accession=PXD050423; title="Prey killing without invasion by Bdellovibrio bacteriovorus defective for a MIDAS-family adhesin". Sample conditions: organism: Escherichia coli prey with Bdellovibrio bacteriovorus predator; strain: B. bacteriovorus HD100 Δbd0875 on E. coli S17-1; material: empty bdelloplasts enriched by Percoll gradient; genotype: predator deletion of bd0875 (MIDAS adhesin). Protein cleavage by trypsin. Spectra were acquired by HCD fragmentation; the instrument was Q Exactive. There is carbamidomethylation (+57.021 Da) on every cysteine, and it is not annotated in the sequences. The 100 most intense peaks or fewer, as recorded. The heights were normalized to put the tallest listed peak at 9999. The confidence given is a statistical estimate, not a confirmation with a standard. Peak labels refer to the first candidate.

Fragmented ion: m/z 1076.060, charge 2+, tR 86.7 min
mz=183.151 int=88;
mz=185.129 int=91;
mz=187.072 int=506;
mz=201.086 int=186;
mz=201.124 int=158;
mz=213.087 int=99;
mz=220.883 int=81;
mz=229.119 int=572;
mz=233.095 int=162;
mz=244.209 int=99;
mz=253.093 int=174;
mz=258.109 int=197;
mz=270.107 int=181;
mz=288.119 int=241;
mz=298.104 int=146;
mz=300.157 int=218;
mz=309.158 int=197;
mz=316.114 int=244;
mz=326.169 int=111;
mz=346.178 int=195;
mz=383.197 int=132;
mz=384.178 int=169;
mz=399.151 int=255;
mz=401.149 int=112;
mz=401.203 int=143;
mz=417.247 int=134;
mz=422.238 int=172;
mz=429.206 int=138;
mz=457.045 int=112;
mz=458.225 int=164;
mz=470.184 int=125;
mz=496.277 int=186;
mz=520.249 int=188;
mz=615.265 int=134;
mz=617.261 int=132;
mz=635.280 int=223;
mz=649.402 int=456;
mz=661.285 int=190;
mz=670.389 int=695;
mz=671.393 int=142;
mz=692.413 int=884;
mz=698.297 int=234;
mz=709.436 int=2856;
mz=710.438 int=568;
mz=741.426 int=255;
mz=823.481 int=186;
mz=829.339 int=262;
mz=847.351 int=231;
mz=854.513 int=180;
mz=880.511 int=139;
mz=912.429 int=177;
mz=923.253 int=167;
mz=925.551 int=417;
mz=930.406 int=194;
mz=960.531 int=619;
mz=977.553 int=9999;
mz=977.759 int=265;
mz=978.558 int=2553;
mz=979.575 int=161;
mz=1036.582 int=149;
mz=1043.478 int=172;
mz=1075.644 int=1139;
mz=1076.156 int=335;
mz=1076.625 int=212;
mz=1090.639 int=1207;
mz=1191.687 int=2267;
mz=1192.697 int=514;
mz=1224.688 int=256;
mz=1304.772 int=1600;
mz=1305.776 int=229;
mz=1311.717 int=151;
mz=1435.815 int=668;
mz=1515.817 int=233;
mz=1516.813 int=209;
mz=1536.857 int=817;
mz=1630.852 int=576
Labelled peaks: 709.436 y6, 823.481 y7 +N, 880.511 y8 +G, 977.553 y9 +P, 1090.639 y10 +I, 1191.687 y11 +T, 1304.772 y12 +L, 1435.815 y13 +M, 1536.857 y14 +T, 229.119 b2 +LD, 300.157 b3 +A, 615.265 b6 +EGE, 847.351 b8 +TM, 692.413 y6-NH3, 960.531 y9-NH3, 698.297 b7-H2O, 829.339 b8-H2O, 1043.478 b10-H2O, 201.124 a2, 187.072 int. DA, 201.086 int. AE, 233.095 int. TM, 258.109 int. AEG, 270.107 int. GET-H2O, 288.119 int. GET, 298.104 int. DAE-H2O, 309.158 int. NPP, 316.114 int. DAE, 346.178 int. TML, 422.238 int. PPNL, 710.438 y6+i, 978.558 y9+i, 1192.697 y11+i, 1305.776 y12+i
Candidates, best first:
- LDAEGETMLTIPGNPPNLLR 0.99
Modifications: none | Formula: C93H155N25O31S | Backbone bonds with an ion: 11 of 19 | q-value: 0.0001 | Measured neutral mass: 2150.105 Da